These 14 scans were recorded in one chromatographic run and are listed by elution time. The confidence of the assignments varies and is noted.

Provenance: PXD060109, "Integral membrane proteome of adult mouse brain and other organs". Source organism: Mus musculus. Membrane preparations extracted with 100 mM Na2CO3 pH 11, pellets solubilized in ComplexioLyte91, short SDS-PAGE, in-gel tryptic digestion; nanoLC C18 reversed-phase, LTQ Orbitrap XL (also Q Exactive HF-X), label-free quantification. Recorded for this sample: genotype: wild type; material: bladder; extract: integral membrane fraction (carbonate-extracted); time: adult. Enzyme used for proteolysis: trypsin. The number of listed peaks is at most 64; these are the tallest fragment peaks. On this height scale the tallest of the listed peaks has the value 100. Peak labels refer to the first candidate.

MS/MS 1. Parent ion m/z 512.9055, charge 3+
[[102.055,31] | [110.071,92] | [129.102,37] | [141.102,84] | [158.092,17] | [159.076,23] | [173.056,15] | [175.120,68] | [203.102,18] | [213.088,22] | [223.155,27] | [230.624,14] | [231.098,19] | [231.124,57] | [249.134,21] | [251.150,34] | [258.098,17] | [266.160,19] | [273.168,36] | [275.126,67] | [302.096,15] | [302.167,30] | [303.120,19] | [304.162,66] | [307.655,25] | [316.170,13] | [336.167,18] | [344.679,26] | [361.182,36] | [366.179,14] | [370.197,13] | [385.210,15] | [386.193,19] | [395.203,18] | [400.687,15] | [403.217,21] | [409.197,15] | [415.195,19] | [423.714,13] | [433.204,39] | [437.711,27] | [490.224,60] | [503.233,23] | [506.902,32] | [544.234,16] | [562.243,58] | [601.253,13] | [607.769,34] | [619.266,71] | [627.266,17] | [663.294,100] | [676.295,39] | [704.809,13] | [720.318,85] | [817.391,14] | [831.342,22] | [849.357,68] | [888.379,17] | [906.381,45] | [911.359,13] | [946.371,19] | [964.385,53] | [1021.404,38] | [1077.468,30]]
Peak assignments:
110.071  imm H
720.318  y5
619.266  y4
849.357  y6
175.120  y1
275.126  internal HH
304.162  y2
906.381  y7
433.204  y3
1021.404  y8
251.150  internal HL
506.902  prec-H2O^3
102.055  imm E
223.155  internal HL-CO
344.679  b6^2
307.655  b5-NH3^2
503.233  internal HHLD
213.088  internal ET-H2O
831.342  y6-H2O
403.217  b3
249.134  b2-NH3
415.195  y3-H2O
386.193  b3-NH3
231.098  internal ET
266.160  b2
336.167  b6-NH3^2
203.102  internal ET-CO
888.379  y7-H2O
158.092  y1-NH3
627.266  y10-H2O^2
544.234  b9-NH3^2
409.197  b7^2
173.056  internal DG
302.096  internal DGE
385.210  b3-H2O
400.687  b7-NH3^2
817.391  b7
366.179  internal HLD
704.809  y11^2
316.170  b5^2
601.253  y4-H2O
Suggested sequence: KHHLDGETE(cam)EER
Assignment confidence: very low, 25%
Could also be: KHHLDGETEEE(cam)R (very low, 15%); KHHLDGETEE(cam)ER (very low, 15%); KHHLDGE(cam)TEEER (very low, 10%)
The fragments leave the site open.
Precursor neutral mass: 1535.695 Da

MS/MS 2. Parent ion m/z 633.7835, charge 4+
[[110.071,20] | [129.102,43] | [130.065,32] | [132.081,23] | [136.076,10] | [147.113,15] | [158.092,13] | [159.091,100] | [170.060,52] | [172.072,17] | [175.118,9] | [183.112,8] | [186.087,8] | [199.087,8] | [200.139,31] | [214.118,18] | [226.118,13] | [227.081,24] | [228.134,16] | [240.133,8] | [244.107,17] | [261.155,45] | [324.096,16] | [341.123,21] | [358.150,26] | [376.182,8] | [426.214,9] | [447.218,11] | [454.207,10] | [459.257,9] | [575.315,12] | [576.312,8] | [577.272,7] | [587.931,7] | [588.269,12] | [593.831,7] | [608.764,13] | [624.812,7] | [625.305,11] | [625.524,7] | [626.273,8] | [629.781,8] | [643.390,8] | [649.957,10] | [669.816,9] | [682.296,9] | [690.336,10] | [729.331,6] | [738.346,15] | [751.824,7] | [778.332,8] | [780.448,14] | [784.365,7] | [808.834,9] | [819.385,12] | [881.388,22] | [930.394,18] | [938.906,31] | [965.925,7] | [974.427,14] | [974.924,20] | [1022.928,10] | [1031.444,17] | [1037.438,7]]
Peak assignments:
159.091  imm W
261.155  y2
129.102  y1-H2O
938.906  y16^2
200.139  internal KA
358.150  b3
881.388  y15^2
341.123  b3-NH3
110.071  imm H
974.924  y17^2 13C
930.394  y16-NH3^2
172.072  internal GN
244.107  b2
1031.444  y18^2
228.134  internal NI
738.346  y12^2
147.113  y1
974.427  y17^2
158.092  internal NA-CO
819.385  y7
588.269  y15^3 13C
575.315  y5
447.218  y4
649.957  y17^3
454.207  b4-NH3
690.336  y6
1022.928  y18-NH3^2
136.076  imm Y
669.816  y11^2
626.273  y16^3
376.182  y3
186.087  internal NA
587.931  y15^3
Suggested sequence: WGNINAN(deam)GNDHYNNKEDKADNK
Assignment confidence: fairly high, 95%
Modifications: deamidation on N7; Chemical formula: C105H154N34O40; Intensity explained: 63%; Precursor neutral mass: 2531.105 Da; Order not shown by the fragments: W1-G2, G8-D10, Y12-K15

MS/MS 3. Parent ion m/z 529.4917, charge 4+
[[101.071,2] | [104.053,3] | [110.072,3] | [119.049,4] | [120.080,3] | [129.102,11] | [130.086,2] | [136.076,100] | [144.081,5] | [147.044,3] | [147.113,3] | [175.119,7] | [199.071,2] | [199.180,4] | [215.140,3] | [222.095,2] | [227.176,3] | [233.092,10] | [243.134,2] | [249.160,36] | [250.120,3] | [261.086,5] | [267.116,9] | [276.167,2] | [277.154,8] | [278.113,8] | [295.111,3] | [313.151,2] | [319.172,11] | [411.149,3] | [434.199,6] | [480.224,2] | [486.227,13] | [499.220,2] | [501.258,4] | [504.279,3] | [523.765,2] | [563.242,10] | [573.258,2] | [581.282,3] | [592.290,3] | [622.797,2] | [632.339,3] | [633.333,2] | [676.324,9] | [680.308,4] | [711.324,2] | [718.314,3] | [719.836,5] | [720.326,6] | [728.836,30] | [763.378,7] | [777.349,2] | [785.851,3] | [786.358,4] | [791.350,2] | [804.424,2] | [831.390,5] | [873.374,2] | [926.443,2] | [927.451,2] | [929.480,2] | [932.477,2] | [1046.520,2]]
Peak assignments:
136.076  imm Y
249.160  a2
486.227  internal DNQK
319.172  y3
563.242  y5
676.324  y6
278.113  internal YN
277.154  b2
175.119  y1
434.199  y4
215.140  internal LE-CO
104.053  imm M
250.120  internal YN-CO
581.282  y10^2
1046.520  y9
523.765  y9^2
243.134  internal LE
804.424  y7
101.071  imm Q
932.477  y8
Suggested sequence: YLYNPD(cam)MDNQKLEDSGR
Assignment confidence: low, 45%
Could also be: YLYNPDM(cam)DNQKLEDSGR (very low, 15%); (cam)-YLYNPDMDNQKLEDSGR (very low, 5%); YLYNPDMD(cam)NQKLEDSGR (very low, 5%)
The fragments leave the site open.
Precursor neutral mass: 2113.938 Da

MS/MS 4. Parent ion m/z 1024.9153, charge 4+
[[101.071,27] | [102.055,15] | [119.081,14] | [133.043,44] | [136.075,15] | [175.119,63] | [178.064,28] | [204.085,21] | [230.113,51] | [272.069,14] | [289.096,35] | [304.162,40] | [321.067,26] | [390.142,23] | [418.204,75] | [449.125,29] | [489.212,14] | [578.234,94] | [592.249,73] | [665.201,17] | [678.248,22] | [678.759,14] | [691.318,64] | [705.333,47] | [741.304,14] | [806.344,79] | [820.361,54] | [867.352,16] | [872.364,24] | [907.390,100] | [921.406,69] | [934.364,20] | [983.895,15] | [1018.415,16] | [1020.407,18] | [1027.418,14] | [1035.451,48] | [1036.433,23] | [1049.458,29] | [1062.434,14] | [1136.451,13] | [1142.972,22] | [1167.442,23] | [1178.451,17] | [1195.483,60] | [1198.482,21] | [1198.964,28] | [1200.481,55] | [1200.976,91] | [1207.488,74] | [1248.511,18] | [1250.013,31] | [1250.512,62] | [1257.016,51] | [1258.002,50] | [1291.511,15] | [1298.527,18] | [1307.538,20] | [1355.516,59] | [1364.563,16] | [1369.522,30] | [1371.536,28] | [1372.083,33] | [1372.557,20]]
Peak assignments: none made
Suggested sequence: no peptide assigned
Precursor neutral mass: 4095.632 Da

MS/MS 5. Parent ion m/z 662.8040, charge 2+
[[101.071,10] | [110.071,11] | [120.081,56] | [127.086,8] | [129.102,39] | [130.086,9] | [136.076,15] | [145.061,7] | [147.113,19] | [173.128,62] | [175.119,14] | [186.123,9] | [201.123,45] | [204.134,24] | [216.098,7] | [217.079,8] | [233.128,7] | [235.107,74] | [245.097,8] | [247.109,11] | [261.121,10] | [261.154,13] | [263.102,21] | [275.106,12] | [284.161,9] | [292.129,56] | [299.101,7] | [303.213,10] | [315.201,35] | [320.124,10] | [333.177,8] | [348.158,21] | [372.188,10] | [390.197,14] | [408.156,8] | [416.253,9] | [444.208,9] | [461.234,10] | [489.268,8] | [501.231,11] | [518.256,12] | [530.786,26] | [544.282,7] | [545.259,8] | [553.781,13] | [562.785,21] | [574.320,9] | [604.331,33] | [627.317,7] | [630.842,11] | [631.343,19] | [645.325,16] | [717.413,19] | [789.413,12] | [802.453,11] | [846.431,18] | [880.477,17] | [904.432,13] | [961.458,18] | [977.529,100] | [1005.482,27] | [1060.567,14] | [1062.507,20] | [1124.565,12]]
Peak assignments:
235.107  a2
120.081  imm F
129.102  y1-H2O
204.134  y2
263.102  b2
1062.507  y9
631.343  y5
147.113  y1
846.431  y7
961.458  y8
390.197  y3
518.256  y4
501.231  y4-NH3
372.188  y3-H2O
101.071  imm Q
444.208  internal DSQL
130.086  y1-NH3
186.123  y2-H2O
Suggested sequence: DFTDSQLQE(cam)GK
Assignment confidence: medium, 70%
Precursor neutral mass: 1323.593 Da

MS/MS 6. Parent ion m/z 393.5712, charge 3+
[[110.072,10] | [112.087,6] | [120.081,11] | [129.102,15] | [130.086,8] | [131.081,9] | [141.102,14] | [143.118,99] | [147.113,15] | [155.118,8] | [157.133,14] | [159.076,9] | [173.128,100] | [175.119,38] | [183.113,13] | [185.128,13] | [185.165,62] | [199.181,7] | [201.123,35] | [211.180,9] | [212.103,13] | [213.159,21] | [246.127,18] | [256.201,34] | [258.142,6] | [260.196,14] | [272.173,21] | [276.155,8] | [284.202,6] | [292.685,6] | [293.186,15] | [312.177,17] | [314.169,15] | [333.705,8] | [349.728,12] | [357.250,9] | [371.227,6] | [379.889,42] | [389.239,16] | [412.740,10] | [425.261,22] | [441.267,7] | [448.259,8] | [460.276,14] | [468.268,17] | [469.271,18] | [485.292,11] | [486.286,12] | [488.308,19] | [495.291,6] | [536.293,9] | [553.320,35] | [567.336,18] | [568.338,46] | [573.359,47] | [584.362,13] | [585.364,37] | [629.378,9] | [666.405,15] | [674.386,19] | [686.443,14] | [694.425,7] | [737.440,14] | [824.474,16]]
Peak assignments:
143.118  a1
175.119  y1
553.320  y4
256.201  a2
425.261  y3
312.177  y2
824.474  y7
666.405  y5
737.440  y6
412.740  y7^2
110.072  imm H
536.293  y4-NH3
333.705  y5^2
448.259  y8^2
112.087  imm R-NH3
495.291  b5-H2O
Suggested sequence: (cam)-LLASALQIHR
Assignment confidence: medium, 65%
Precursor neutral mass: 1177.692 Da

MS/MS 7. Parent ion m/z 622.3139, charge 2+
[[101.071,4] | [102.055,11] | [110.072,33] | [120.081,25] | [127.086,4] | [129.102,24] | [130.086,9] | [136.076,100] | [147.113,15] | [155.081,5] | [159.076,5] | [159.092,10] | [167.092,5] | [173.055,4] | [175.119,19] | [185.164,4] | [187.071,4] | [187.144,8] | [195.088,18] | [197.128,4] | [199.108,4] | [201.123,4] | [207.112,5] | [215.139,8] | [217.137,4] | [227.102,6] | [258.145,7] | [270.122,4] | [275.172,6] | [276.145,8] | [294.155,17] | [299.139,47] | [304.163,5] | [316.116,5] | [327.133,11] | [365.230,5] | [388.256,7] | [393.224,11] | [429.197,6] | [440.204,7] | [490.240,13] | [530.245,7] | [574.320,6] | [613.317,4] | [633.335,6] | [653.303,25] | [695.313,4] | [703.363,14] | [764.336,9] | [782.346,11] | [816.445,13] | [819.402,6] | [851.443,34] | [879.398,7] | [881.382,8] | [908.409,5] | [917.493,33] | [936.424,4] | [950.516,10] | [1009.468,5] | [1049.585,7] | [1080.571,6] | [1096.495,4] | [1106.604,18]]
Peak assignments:
136.076  imm Y
299.139  a2
917.493  y7
129.102  y1-H2O
147.113  y1
703.363  y5
816.445  y6
327.133  b2
102.055  imm E
130.086  y1-NH3
530.245  internal TLEE(cam)
258.145  y2-NH3
388.256  y3
275.172  y2
574.320  y4
429.197  internal LEE(cam)
101.071  imm Q
Suggested sequence: YYTLEE(cam)IQK
Assignment confidence: medium, 70%
Precursor neutral mass: 1242.613 Da

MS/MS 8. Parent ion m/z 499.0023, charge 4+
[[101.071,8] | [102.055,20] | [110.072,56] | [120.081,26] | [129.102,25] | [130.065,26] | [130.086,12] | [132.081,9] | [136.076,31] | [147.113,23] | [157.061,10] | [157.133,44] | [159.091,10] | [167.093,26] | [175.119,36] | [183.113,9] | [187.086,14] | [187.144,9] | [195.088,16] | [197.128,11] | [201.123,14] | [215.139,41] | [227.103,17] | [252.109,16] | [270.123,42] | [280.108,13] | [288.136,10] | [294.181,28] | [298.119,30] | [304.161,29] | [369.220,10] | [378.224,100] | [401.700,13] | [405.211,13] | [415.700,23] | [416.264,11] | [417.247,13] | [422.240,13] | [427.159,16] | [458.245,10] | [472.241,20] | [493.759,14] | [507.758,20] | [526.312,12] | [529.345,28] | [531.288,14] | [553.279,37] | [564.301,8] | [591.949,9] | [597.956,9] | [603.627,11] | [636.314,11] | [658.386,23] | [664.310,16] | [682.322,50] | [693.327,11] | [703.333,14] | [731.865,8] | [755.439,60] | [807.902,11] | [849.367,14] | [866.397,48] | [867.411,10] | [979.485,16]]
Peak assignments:
110.072  imm H
866.397  y7
157.133  a2
175.119  y1
136.076  imm Y
304.161  y2
507.758  b10^2
102.055  imm E
979.485  y8
252.109  internal GHG
703.333  y6
849.367  y7-NH3
531.288  y4
417.247  y3
603.627  y16^3
807.902  y14^2
867.411  y15-H2O^2
731.865  b14^2
564.301  b11^2
Suggested sequence: ALGHGVDLGH(cam)IYGDNLER
Assignment confidence: very low, 30%
Could also be: (cam)-ALGHGVDLGHIYGDNLER (very low, 20%); ALGHGVD(cam)LGHIYGDNLER (very low, 10%); ALGH(cam)GVDLGHIYGDNLER (very low, 10%)
The fragments leave the site open.
Precursor neutral mass: 1991.980 Da

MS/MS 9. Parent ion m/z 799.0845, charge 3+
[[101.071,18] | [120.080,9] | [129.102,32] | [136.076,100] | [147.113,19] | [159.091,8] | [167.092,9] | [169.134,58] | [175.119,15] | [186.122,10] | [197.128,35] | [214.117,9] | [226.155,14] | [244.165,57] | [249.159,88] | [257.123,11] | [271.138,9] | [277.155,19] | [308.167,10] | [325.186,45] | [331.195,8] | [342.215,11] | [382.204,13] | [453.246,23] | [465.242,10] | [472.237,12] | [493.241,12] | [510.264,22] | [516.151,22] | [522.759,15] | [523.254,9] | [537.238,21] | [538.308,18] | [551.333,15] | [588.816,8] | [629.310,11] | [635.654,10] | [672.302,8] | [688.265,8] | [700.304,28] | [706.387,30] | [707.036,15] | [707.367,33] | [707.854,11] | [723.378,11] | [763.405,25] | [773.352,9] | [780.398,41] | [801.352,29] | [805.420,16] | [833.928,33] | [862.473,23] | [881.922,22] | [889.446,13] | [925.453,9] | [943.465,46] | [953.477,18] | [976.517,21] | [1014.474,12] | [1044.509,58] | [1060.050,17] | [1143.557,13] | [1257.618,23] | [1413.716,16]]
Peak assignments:
136.076  imm Y
249.159  a2
169.134  internal PV-CO
1044.509  y9
244.165  y2
943.465  y8
325.186  internal PVQ
780.398  y7
197.128  internal PV
707.367  y13^2
833.928  y16^2
129.102  y1-H2O
1257.618  y11
453.246  internal PVQQ
510.264  internal PVQQG
277.155  b2
147.113  y1
953.477  y18-NH3^2
101.071  imm Q
1060.050  y20^2
1413.716  y13
805.420  y15^2
707.036  y20^3
522.759  y9^2
551.333  y4
226.155  y2-H2O
889.446  y17-NH3^2
472.237  y8^2
723.378  y6
629.310  y11^2
257.123  internal QQ
186.122  internal VN-CO
271.138  internal GVN
925.453  y8-H2O
214.117  internal VN
Suggested sequence: YIPVQQGPVGVNVTYGGDH(cam)IPK
Assignment confidence: medium, 70%
Precursor neutral mass: 2394.232 Da

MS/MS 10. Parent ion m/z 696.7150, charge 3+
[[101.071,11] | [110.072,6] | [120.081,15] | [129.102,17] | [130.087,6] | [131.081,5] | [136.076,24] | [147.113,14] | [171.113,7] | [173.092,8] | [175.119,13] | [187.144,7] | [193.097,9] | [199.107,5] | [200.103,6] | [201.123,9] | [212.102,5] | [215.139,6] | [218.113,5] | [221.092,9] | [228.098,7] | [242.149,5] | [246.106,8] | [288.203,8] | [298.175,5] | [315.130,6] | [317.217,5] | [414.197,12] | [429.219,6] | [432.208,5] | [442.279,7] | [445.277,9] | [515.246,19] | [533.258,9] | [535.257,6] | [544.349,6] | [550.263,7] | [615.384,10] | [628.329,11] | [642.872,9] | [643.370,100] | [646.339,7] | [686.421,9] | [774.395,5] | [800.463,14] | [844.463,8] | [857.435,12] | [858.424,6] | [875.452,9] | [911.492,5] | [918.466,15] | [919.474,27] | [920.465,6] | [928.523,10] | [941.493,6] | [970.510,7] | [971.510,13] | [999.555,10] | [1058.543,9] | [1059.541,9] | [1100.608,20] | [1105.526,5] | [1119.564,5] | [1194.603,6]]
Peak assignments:
1100.608  y11
515.246  b5-H2O
129.102  y1-H2O
800.463  y8
147.113  y1
971.510  b9-NH3
857.435  b8-H2O
414.197  b4-H2O
628.329  b6-H2O
101.071  imm Q
928.523  y9
615.384  y6
999.555  y10
533.258  b5
445.277  y4
875.452  b8
686.421  y7
246.106  b2
970.510  b9-H2O
646.339  b6
228.098  b2-H2O
130.087  y1-NH3
544.349  y5
858.424  b8-NH3
315.130  b3-H2O
317.217  y3
131.081  a1
242.149  internal AAV
774.395  b7
432.208  b4
911.492  y9-NH3
218.113  a2
Suggested sequence: (cam)-TSSVTLQTITAQNAAVQAVK
Assignment confidence: medium, 65%
Precursor neutral mass: 2087.123 Da

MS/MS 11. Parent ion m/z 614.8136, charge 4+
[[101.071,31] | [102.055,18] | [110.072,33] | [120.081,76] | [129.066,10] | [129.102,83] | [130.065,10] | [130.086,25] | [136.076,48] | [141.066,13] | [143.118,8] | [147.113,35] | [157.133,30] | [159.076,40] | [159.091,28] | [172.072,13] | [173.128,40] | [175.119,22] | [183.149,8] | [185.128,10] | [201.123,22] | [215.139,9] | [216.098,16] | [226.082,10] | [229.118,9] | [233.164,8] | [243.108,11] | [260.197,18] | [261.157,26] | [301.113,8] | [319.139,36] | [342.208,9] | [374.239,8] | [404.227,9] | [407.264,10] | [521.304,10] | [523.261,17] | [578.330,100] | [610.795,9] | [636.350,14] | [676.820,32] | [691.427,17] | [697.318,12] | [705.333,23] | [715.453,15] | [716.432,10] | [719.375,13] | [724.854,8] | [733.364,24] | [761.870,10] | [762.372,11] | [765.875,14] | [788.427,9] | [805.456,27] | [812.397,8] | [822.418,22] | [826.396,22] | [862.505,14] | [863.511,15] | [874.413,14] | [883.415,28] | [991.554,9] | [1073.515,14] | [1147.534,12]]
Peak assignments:
578.330  y5
129.102  y1-H2O
120.081  imm F
319.139  internal GNF
147.113  y1
110.072  imm H
101.071  imm Q
159.091  imm W
883.415  b14^2
805.456  y7
261.157  y4^2
130.086  y1-NH3
705.333  b11^2
826.396  b13^2
102.055  imm E
260.197  y2
874.413  b14-H2O^2
762.372  b12^2 13C
521.304  y4
761.870  b12^2
407.264  y3
788.427  y7-NH3
342.208  b3
Suggested sequence: KVNESTQNWH(cam)QLENIGNFIK
Assignment confidence: very low, 35%
Could also be: KVNESTQNWHQLE(cam)NIGNFIK (very low, 25%); KVNE(cam)STQNWHQLENIGNFIK (very low, 10%)
The fragments leave the site open.
Precursor neutral mass: 2455.225 Da

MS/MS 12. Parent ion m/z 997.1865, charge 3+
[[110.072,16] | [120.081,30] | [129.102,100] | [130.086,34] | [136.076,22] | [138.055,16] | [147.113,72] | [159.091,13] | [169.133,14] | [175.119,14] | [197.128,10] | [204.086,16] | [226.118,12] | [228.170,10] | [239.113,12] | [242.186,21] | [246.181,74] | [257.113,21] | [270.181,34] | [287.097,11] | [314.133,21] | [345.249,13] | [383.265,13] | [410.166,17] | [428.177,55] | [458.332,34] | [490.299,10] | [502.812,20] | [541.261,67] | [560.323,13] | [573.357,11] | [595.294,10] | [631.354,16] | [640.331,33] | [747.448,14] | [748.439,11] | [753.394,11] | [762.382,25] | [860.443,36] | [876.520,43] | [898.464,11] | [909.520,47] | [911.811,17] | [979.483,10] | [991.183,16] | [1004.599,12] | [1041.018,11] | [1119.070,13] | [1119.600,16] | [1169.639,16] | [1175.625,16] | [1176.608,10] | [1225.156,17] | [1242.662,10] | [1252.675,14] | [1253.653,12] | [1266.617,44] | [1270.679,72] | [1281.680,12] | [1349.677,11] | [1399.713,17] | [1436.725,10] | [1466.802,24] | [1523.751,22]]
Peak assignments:
129.102  y1-H2O
246.181  y2
147.113  y1
1270.679  b11
541.261  b5
428.177  b4
909.520  b8
1266.617  b23^2
876.520  y8
860.443  y16^2
458.332  y4
130.086  y1-NH3
640.331  b6
120.081  imm F
762.382  y14^2
1466.802  b13
1523.751  y14
136.076  imm Y
314.133  b3
257.113  b2
502.812  y9^2
410.166  b4-H2O
1225.156  y22^2
991.183  prec-H2O^3
1175.625  y21^2
1169.639  b10
1252.675  b11-H2O
169.133  internal PV-CO
560.323  y10^2
345.249  y3
1119.070  y20^2
1253.653  b11-NH3
1281.680  y23^2
573.357  y5
1349.677  y12
1041.018  y19^2
287.097  internal DGN
228.170  y2-H2O
197.128  internal PV
1436.725  y13
Suggested sequence: (fo)-IDGNLVIRPYTPVSSDDDKGFVDLVVK
Assignment confidence: fairly high, 90%
Modifications: formylation on the N-terminus; Chemical formula: C134H213N33O44; Intensity explained: 77%; Precursor neutral mass: 2988.538 Da; Order not shown by the fragments: I1-D2, P9-Y10, P12-V13, G20-V22

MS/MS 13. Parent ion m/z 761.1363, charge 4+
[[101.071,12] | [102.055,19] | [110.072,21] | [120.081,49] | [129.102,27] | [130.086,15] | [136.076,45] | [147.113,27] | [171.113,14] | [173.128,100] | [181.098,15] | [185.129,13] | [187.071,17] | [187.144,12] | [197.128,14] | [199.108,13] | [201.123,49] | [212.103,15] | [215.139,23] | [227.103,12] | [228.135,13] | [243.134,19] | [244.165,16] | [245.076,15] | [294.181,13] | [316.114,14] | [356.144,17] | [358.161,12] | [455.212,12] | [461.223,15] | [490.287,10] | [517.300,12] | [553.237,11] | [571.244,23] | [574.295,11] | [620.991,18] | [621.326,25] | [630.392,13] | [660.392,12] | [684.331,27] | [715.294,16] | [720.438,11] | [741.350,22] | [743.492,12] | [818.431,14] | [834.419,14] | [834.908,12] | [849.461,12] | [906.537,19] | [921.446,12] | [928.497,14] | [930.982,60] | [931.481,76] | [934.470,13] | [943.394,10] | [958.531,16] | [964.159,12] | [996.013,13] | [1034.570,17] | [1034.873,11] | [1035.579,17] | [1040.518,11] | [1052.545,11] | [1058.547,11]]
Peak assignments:
931.481  y16^2 13C
930.982  y16^2
147.113  y1
684.331  b6
129.102  y1-H2O
621.326  y16^3 13C
571.244  b5
741.350  b7
110.072  imm H
102.055  imm E
620.991  y16^3
356.144  internal EPE
130.086  y1-NH3
928.497  y8
358.161  internal EEV
455.212  internal PEEV
921.446  b9-H2O
660.392  y6
553.237  b5-H2O
1052.545  b10
490.287  y4
Suggested sequence: (cam)-NPSTNLGPTLEPEEVVEHLMHGILTEK
Assignment confidence: very low, 25%
Precursor neutral mass: 3040.516 Da

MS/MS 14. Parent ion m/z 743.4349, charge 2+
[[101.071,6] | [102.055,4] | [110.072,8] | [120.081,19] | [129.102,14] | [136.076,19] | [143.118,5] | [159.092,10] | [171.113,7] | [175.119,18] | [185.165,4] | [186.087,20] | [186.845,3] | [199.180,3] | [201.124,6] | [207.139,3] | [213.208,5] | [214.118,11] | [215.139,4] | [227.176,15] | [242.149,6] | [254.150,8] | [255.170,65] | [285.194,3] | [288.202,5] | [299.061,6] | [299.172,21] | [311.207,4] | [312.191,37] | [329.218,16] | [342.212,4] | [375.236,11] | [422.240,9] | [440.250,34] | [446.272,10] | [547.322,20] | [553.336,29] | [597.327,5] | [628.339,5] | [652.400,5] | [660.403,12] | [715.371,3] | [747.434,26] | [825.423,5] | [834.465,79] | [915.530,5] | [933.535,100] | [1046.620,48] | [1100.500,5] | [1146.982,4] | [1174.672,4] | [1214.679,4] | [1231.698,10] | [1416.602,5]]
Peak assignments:
933.535  y9
834.465  y8
255.170  b2
1046.620  y10
312.191  b3
440.250  b4
553.336  b5
747.434  y7
299.172  internal IGQ
547.322  y5
186.087  internal GQ
175.119  y1
227.176  a2
660.403  y6
375.236  y3
446.272  y4
1231.698  y12
422.240  b4-H2O
171.113  internal IG
201.124  internal SI
242.149  internal QI
101.071  imm Q
288.202  y2
915.530  y9-H2O
652.400  b6
143.118  internal IG-CO
215.139  internal IT
1214.679  y12-NH3
1174.672  y11
Suggested sequence: (fo)-LIGQIVSSITASLR
Assignment confidence: medium, 80%
Precursor neutral mass: 1484.855 Da